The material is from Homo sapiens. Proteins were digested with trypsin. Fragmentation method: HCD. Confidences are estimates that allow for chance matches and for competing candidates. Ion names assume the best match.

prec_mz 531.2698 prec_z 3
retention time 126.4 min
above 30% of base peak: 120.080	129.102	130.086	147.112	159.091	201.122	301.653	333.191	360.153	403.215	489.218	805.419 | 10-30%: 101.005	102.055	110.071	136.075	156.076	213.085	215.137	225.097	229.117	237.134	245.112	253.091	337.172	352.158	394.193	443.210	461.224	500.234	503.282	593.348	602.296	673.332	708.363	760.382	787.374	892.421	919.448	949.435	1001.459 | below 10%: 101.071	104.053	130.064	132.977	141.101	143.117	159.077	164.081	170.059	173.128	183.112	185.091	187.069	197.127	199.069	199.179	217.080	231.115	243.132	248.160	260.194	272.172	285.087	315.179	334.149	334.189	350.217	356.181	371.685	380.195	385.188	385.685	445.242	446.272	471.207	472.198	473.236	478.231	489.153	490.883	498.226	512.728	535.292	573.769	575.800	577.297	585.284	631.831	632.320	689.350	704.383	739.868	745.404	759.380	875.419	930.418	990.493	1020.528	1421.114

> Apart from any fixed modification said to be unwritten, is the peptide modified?
Yes. On the peptide: deamidation on N1.

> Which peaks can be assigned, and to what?
* 147.112 = y1+ +K
* 333.191 = y2+ +W
* 446.272 = y3+ +I
* 593.348 = y4+ +F
* 708.363 = y5+ +D
* 805.419 = y6+ +P
* 403.215 = y6++
* 919.448 = y7+ +N
* 990.493 = y8+ +A
* 253.091 = b2+ +N(+0.98)H
* 352.158 = b3+ +V
* 489.218 = b4+ +H
* 245.112 = b4++
* 602.296 = b5+ +I
* 301.653 = b5++
* 673.332 = b6+ +A
* 337.172 = b6++
* 787.374 = b7+ +N
* 394.193 = b7++
* 500.234 = b9++ +PD
* 573.769 = b10++ +F
* 129.102 = y1-H2O+
* 130.086 = y1-NH3+
* 315.179 = y2-H2O+
* 334.149 = b3-H2O+
* 471.207 = b4-H2O+
* 472.198 = b4-NH3+
* 585.284 = b5-NH3+
* 385.188 = b7-H2O++
* 385.685 = b7-NH3++
* 225.097 = a2+
* 461.224 = a4+
* 759.380 = a7+
* 185.091 = int(PD-CO)
* 213.085 = int(PD)
* 237.134 = int(HV)
* 350.217 = int(VHI)
* 360.153 = int(PDF)
* 473.236 = int(PDFI)
* 110.071 = imm(H)
* 120.080 = imm(F)
* 159.091 = imm(W)

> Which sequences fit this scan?
1) N(+0.98)HVHIANPDFIWK - confident

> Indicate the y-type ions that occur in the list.
y1, y2, y3, y4, y5, y6, y7 and y8.

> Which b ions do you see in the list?
b2, b3, b4, b5, b6, b7, b9 and b10.

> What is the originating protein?
Protein mono-ADP-ribosyltransferase PARP4 (PARP4, Q9UKK3), residues 67 to 79.

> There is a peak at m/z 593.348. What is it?
m/z 593.348 is identified as y4+, representing the last 4 residues (FIWK), charge 1+.